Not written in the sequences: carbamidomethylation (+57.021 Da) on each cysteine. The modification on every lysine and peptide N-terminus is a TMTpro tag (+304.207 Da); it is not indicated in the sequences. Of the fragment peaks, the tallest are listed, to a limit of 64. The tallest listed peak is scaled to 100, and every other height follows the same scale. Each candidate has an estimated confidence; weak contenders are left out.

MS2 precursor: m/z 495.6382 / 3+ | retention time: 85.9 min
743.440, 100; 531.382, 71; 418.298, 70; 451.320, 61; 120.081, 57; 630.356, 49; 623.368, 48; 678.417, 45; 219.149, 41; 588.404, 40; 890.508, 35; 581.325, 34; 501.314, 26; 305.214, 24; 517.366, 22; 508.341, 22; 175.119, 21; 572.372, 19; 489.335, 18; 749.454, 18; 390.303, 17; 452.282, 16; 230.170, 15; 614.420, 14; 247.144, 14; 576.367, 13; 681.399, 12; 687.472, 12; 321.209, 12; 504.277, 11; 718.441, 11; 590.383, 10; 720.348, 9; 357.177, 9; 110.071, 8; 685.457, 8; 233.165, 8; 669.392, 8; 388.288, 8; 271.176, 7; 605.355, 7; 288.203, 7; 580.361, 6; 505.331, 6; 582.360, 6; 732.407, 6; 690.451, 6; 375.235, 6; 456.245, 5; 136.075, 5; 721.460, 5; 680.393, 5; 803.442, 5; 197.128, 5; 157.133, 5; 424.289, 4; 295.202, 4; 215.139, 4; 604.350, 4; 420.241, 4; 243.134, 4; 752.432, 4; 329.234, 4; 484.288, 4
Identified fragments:
| m/z | ion |
|---|---|
| 305.214 | whole tag |
| 390.303 | a1 |
| 418.298 | b1 |
| 451.320 | y1 |
| 517.366 | b2 |
| 582.360 | y2 |
| 588.404 | b3 |
| 669.392 | y3 |
| 687.472 | b4 |
Suggested sequence: LVAVESMK (prob. 0.99)
PTMs: only the fixed ones; Formula: C54[13C]14H119N11[15N]4O18S; Precursor error: -0.1 ppm; Bond coverage: 7 of 7; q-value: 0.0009; Taxon: Mus musculus

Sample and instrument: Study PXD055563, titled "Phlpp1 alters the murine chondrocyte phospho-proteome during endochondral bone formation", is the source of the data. This one is from Mus musculus. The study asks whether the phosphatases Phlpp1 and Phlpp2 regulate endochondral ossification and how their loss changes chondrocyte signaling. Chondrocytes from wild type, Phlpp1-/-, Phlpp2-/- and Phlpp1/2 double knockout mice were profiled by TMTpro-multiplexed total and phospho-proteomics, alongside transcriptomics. The sample: material: chondrocytes; extract: total protein (unenriched); fraction: 02. The protease here was trypsin. MS instrument: Orbitrap Fusion Lumos.